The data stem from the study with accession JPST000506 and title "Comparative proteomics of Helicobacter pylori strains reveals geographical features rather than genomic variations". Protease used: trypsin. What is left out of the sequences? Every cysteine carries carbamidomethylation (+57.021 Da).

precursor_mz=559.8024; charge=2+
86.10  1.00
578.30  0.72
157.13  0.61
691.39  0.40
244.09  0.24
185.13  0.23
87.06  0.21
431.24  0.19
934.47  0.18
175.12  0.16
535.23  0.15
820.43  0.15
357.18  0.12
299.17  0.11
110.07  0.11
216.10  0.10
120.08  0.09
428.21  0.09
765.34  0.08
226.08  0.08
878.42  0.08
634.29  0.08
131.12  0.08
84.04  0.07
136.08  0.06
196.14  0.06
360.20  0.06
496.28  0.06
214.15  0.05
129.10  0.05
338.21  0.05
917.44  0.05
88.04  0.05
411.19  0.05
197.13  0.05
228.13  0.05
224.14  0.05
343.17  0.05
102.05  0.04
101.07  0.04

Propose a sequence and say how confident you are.
  ALNEIFANAR, confident, 99%

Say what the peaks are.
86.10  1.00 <immonium L/I>
578.30  0.72 <y5>
157.13  0.61 <a2>
691.39  0.40 <y6>
244.09  0.24 <internal NE>
185.13  0.23 <b2>
87.06  0.21 <immonium N>
431.24  0.19 <y4>
934.47  0.18 <y8>
175.12  0.16 <y1>
535.23  0.15 <unassigned>
820.43  0.15 <y7>
357.18  0.12 <internal LNE>
299.17  0.11 <b3>
110.07  0.11 <unassigned>
216.10  0.10 <internal NE-CO>
120.08  0.09 <immonium F>
428.21  0.09 <b4>
765.34  0.08 <unassigned>
226.08  0.08 <internal NE-H2O>
878.42  0.08 <unassigned>
634.29  0.08 <unassigned>
131.12  0.08 <unassigned>
84.04  0.07 <immonium E-H2O>
136.08  0.06 <unassigned>
196.14  0.06 <unassigned>
360.20  0.06 <y3>
496.28  0.06 <unassigned>
214.15  0.05 <unassigned>
129.10  0.05 <unassigned>
338.21  0.05 <unassigned>
917.44  0.05 <y8-NH3>
88.04  0.05 <unassigned>
411.19  0.05 <b4-NH3>
197.13  0.05 <unassigned>
228.13  0.05 <internal LN>
224.14  0.05 <unassigned>
343.17  0.05 <y3-NH3>
102.05  0.04 <immonium E>
101.07  0.04 <unassigned>

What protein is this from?
2-nitropropane dioxygenase (C2842_03950, A0A0B2E3F3, Helicobacter pylori), residues 79 to 88 (other genes whose proteins hold it: 15).

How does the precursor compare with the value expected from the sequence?
m/z calculated: 559.8013. Resulting error: +2.0 ppm.